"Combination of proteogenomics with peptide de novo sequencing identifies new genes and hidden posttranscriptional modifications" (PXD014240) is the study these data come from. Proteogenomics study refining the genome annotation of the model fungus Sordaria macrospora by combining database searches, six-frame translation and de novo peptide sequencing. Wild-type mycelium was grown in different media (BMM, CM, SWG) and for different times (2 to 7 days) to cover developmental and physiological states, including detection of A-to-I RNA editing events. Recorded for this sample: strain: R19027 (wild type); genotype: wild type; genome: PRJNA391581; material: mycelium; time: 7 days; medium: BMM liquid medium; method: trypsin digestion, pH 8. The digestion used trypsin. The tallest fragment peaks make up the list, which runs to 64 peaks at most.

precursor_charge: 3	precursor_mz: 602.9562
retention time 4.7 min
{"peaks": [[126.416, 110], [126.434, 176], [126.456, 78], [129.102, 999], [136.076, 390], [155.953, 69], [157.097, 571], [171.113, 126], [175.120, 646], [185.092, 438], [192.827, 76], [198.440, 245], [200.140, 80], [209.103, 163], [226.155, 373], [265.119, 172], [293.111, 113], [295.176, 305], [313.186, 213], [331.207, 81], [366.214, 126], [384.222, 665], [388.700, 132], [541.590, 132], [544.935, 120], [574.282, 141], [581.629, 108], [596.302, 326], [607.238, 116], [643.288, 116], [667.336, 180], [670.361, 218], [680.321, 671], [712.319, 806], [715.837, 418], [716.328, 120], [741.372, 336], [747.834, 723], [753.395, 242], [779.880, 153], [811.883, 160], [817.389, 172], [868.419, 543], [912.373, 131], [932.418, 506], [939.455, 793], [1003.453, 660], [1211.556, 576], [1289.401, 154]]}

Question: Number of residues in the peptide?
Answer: A total of 17 residues.

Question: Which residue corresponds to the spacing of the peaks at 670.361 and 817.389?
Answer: The spacing comes out at 147.028. That corresponds to methionine (M) with oxidation, residue mass 147.035.

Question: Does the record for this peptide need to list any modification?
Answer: Yes: oxidation on M11.

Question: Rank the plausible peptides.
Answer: SPKAPDAHADM(ox)GSHTIR
Confidence: 0.99
Next best: none in contention

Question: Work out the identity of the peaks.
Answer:
b3++	157.10
y1	175.12
b2	185.09
int(KA)	200.14
int(AH)	209.10
int(PK)	226.16
b3-H2O	295.18
b3	313.19
b4-H2O	366.21
b4	384.22
y15+++	541.59
b6	596.30
b7	667.34
y6	670.36
y13-CH4SO++	680.32
y13++	712.32
y14-CH4SO++	715.84
y14++	747.83
y7-CH4SO	753.40
y15++	811.88
y7	817.39
y8-CH4SO	868.42
y8	932.42
y9-CH4SO	939.46
y9	1003.45
y11	1211.56